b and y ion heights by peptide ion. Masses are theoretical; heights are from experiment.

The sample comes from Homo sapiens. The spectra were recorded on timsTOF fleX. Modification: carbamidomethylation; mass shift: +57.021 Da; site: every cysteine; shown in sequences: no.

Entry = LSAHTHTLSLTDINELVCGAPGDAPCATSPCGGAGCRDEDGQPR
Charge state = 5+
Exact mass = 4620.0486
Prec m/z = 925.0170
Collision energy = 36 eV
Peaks
(474.749,63) b9^2+
(595.254,79) y10^2+
(639.328,93) b12^2+
(687.794,39) y13^2+
(752.891,62) b14^2+
(816.336,58) y15^2+
(816.348,49) y7
(817.413,44) b15^2+
(859.852,65) y16^2+
(873.955,88) b16^2+
(910.376,76) y17^2+
(923.489,47) b17^2+
(945.895,89) y18^2+
(948.490,30) b9
(1003.504,43) b18^2+
(1025.910,56) y19^2+
(1067.533,100) b20^2+
(1074.436,55) y20^2+
(1109.955,54) y21^2+
(1144.571,59) b22^2+
(1195.979,42) y23^2+
(1202.084,46) b23^2+
(1237.603,42) b24^2+
(1244.505,54) y24^2+
(1308.535,56) y26^2+
(1366.144,29) b26^2+
(1388.550,8) y27^2+

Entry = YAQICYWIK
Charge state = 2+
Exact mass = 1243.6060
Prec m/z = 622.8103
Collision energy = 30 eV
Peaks
(363.166,72) b3
(446.276,58) y3
(609.340,77) y4
(769.370,45) y5
(882.454,74) y6
(985.424,38) b7
(1010.513,100) y7
(1081.550,52) y8

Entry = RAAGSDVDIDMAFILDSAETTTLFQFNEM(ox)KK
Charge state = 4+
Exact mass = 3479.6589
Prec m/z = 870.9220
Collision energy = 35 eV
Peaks
(500.738,87) b10^2+
(566.259,61) b11^2+
(601.777,78) b12^2+
(657.331,51) b7
(665.329,74) y5
(675.311,97) b13^2+
(731.853,99) b14^2+
(772.358,89) b8
(788.395,40) b15^2+
(816.901,57) y13^2+
(845.909,66) b16^2+
(852.419,38) y14^2+
(885.442,51) b9
(895.935,11) y15^2+
(953.449,31) y16^2+
(1000.469,14) b10
(1009.991,86) y17^2+
(1066.533,45) y18^2+
(1090.512,36) b21^2+
(1131.510,14) b11
(1140.067,100) y19^2+
(1141.036,66) b22^2+
(1175.585,61) y20^2+
(1200.608,53) y9
(1202.547,11) b12
(1301.656,10) y10
(1402.703,26) y11

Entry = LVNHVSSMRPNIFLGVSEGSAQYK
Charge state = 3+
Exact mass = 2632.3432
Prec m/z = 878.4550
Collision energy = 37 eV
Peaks
(869.400,10) y8
(1063.047,100) b20^2+
(1098.565,65) b21^2+
(1154.081,49) y21^2+
(1211.103,85) y22^2+

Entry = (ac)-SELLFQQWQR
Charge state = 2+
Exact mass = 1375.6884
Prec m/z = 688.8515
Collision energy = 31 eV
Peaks
(259.092,18) b2
(372.177,77) b3
(485.261,36) b4
(632.329,35) b5
(892.442,100) y6
(1005.526,36) y7
(1118.611,11) y8

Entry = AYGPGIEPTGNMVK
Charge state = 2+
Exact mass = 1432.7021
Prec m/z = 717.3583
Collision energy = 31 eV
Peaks
(446.203,74) b5
(559.287,67) b6
(688.330,95) b7
(746.387,100) y7
(875.429,97) y8
(886.430,38) b9
(1045.535,58) y10
(1188.535,51) b12
(1199.609,35) y12

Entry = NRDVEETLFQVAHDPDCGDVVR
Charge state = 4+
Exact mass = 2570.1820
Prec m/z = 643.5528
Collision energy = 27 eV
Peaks
(459.211,82) y8^2+
(488.283,72) y4
(585.254,80) y10^2+
(614.289,53) b5
(620.772,90) y11^2+
(666.333,63) b11^2+
(670.307,90) y12^2+
(705.335,29) y6
(734.336,67) y13^2+
(743.332,61) b6
(807.870,28) y14^2+
(844.380,75) b7
(864.412,100) y15^2+
(917.415,48) y8
(957.464,47) b8

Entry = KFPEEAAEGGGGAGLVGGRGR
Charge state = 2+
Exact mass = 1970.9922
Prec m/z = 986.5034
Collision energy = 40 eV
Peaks
(502.266,100) b4
(502.284,87) y5
(601.353,73) y6
(631.309,54) b5
(702.346,94) b6
(1371.654,18) b15
(1470.722,78) b16
(1470.741,85) y17
(1696.836,13) y19

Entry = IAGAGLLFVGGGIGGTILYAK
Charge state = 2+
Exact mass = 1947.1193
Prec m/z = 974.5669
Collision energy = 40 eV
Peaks
(313.187,72) b4
(370.208,40) b5
(381.213,38) y3
(483.293,55) b6
(494.297,43) y4
(596.377,8) b7
(607.381,37) y5
(743.445,100) b8
(765.451,22) y7
(822.472,86) y8
(842.513,47) b9
(899.535,47) b10
(935.556,8) y9
(956.556,24) b11
(992.578,9) y10
(1013.578,33) b12
(1049.599,40) y11
(1106.620,65) y12
(1126.662,42) b13
(1183.683,37) b14
(1205.689,28) y13
(1352.757,17) y14

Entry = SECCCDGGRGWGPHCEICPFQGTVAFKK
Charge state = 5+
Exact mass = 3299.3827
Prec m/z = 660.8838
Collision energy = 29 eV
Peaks
(377.113,80) b3
(537.143,51) b4
(561.819,69) y10^2+
(592.382,100) y5
(641.834,75) y11^2+
(693.429,55) y6
(750.451,89) y7
(812.201,42) b6
(878.509,31) y8
(953.330,66) b16^2+
(1009.872,70) b17^2+
(1025.578,22) y9
(1089.887,70) b18^2+
(1122.631,39) y10